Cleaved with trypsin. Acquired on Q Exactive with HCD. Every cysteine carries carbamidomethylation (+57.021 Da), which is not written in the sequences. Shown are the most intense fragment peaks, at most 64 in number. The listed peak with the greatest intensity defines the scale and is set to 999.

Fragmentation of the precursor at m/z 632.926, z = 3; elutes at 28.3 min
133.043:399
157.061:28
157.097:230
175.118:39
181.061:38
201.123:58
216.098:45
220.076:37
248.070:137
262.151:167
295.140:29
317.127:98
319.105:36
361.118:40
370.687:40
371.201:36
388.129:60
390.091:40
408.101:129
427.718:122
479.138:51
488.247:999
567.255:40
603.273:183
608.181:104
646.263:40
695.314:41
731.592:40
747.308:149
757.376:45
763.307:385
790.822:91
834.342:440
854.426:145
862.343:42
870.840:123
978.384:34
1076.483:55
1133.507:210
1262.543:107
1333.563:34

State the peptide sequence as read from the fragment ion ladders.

The precursor ion (m/z 632.926, charge 3+) has a neutral mass of 1895.756 Da.

y ions: C-terminus first, starting mass water plus a proton (19.018):
y1 175.118: +156.100 = R
y2 262.151: +87.033 = S
y4 488.247: +226.096 = a gap that may be E + P (this step gives no order)
y5 603.273: +115.026 = D
y6 763.307: +160.034 = C(+57.02)
y7 834.342: +71.035 = A
y(n) 1076.483: +242.141 = a gap that may be E + L/I, or K + N (this step gives no order)
y(n) 1133.507: +57.024 = G
y(n) 1262.543: +129.036 = E
y(n) 1333.563: +71.020 = A
Remainder from the last y ion to MH+: 563.20 = residues not identified by this step

Series: b; read from: N-terminus; start: a proton (1.007):
b(n) 157.097: +156.090 = a gap that may be R, or G + V (this step gives no order)
b(n) 317.127: +160.030 = C(+57.02)

The complement of y 1333.563 lies 247.08 from b 317.127: a gap that may be C(+57.02) + S (this step gives no order)

Together the steps give {156.090}C{247.08}AEG{242.141}ACD{226.096}SR, with each open stretch written as its mass.

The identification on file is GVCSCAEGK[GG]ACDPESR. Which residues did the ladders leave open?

Gap 156.090 -> GV (156.090)
Gap 247.08 -> SC[Carbamidomethyl] (247.063)
Gap 242.141 -> K[GG] (242.138)
Gap 226.096 -> PE (226.095)
The whole peptide comes to 1895.756 Da, against 1895.756 measured.

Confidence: high
Fragment annotation:
133.04,C(cam) immonium
157.10,b2
175.12,y1
220.08,int(CS-CO)
248.07,int(CS)
262.15,y2
317.13,b3
319.11,int(SCA)
361.12,int(CAE)
371.20,int(GK[GG]A)
390.09,int(CSC-H2O)
408.10,int(CSC)
479.14,int(CSCA)
488.25,y4
567.26,y9++
603.27,y5
747.31,y12++
763.31,y6
790.82,y13++
834.34,y7
870.84,y14++
1076.48,y8
1133.51,y9
1262.54,y10
1333.56,y11